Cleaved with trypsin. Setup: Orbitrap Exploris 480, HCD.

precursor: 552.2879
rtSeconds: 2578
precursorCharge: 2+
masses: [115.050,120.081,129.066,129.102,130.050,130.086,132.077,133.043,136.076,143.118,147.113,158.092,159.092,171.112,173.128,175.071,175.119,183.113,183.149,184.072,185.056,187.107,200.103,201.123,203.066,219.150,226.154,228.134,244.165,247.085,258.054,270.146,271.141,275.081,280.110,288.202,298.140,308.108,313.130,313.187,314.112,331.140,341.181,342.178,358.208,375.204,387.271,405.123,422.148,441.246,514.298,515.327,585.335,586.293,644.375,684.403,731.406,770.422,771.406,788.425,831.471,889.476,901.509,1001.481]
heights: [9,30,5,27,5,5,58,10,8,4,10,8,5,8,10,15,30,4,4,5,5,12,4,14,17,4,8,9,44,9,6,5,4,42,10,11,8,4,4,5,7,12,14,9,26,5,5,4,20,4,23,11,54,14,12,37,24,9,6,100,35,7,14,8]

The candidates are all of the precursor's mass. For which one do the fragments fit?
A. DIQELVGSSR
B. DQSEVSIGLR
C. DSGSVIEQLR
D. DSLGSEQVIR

D = DSLGSEQVIR.

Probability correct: 0.99
Ions assigned: 175.119 y(1) | 288.202 y(2) | 387.271 y(3) | 515.327 y(4) | 644.375 y(5) | 731.406 y(6) | 788.425 y(7) | 901.509 y(8) | 203.066 b(2) | 158.092 y(1)-17 | 770.422 y(7)-18 | 771.406 y(7)-17 | 185.056 b(2)-18 | 298.140 b(3)-18 | 175.071 a(2)